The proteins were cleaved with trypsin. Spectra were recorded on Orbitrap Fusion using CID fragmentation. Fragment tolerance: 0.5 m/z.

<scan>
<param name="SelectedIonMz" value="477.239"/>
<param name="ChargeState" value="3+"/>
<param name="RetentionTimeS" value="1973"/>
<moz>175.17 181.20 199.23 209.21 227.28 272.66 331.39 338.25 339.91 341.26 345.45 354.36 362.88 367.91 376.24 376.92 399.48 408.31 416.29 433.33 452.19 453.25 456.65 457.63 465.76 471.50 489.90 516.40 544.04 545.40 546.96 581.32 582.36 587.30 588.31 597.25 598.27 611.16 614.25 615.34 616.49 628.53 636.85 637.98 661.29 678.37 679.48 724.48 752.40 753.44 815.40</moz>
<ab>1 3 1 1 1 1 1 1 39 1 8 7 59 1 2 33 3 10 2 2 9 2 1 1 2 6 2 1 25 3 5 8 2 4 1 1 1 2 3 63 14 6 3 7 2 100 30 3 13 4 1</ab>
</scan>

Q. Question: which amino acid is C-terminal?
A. Arginine (R)

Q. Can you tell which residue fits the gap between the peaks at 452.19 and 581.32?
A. Gap 129.13: glutamate (E), residue mass 129.04.

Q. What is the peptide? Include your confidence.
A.
1. [+229.1629]-DAQAHPENYR 99%

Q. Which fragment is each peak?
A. 339.91 = y5^2; 362.88 = y9^3; 376.92 = b5^2; 408.31 = y6^2; 416.29 = b2; 452.19 = y3; 453.25 = y3 iso1; 546.96 = b8^2; 581.32 = y4; 582.36 = y4 iso1; 615.34 = b4; 616.49 = b4 iso1; 628.53 = b9^2; 678.37 = y5; 679.48 = y5 iso1; 752.40 = b5; 753.44 = b5 iso1; 815.40 = y6

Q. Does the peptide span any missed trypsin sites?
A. No missed sites.